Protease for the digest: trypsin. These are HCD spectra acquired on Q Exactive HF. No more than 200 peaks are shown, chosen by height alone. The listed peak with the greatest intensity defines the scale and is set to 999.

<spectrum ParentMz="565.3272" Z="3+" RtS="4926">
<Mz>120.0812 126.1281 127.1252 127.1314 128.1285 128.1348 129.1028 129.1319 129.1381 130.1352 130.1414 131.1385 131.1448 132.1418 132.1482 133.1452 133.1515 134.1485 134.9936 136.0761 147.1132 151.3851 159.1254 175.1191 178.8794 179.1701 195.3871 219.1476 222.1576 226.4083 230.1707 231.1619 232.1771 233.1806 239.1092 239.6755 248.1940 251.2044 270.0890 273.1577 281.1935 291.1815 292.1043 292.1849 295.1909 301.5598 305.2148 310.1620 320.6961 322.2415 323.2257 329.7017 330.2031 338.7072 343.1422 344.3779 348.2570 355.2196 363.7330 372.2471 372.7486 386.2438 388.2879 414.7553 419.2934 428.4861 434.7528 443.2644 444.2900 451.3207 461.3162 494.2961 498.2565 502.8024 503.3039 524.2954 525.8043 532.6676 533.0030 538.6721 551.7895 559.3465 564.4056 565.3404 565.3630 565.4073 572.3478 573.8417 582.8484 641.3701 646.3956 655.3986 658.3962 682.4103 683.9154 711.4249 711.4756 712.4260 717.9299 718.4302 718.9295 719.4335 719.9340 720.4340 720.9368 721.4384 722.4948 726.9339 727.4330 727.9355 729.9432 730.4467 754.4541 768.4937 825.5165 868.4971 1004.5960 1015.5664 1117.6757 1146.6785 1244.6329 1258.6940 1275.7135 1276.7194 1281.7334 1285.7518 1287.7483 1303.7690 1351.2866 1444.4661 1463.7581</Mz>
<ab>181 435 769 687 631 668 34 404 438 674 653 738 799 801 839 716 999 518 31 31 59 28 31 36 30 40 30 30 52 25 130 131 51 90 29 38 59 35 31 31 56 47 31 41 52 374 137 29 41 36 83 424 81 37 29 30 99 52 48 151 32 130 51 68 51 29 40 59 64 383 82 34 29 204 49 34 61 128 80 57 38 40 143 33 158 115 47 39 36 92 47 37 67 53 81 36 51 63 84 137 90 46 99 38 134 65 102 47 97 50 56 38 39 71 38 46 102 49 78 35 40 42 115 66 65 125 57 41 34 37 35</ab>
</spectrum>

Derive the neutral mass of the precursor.
1692.960 Da, where the mass equals 3 times (m/z − 1.00728).

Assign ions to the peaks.
m/z 451.3207: y1 +K(tmtpro)
m/z 711.4756: y3 +FL
m/z 768.4937: y4 +G
m/z 825.5165: y5 +G
m/z 461.3162: b1 +(tmtpro)-R
m/z 231.1619: b1²⁺
m/z 295.1909: b2²⁺ +Q
m/z 572.3478: b2-NH3
m/z 658.3962: b3-H3PO4
m/z 329.7017: b3-H3PO4²⁺
m/z 386.2438: b4-H3PO4²⁺
m/z 414.7553: b5-H3PO4²⁺
m/z 443.2644: b6-H3PO4²⁺
m/z 532.6676: p-H3PO4³⁺
m/z 120.0812: F immonium
m/z 305.2148: intact tag
m/z 126.1281: reporter ion
m/z 127.1252: reporter ion
m/z 127.1314: reporter ion
m/z 128.1285: reporter ion
m/z 128.1348: reporter ion
m/z 129.1319: reporter ion
m/z 129.1381: reporter ion
m/z 130.1352: reporter ion
m/z 130.1414: reporter ion
m/z 131.1385: reporter ion
m/z 131.1448: reporter ion
m/z 132.1418: reporter ion
m/z 132.1482: reporter ion
m/z 133.1452: reporter ion
m/z 133.1515: reporter ion
m/z 134.1485: reporter ion
m/z 330.2031: b3-H3PO4²⁺ M+1
m/z 533.0030: p-H3PO4³⁺ M+1

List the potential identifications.
- (tmtpro)-RQS(ph)LGGFLK(tmtpro)	0.99

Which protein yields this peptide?
Breast carcinoma-amplified sequence 1 homolog (Bcas1, Q80YN3), residues 599 to 607.

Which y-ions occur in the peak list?
y1, y3, y4 and y5.

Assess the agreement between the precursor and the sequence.
Against the calculated m/z of 565.3264, the error is +1.4 ppm.

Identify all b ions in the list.
b1 and b2.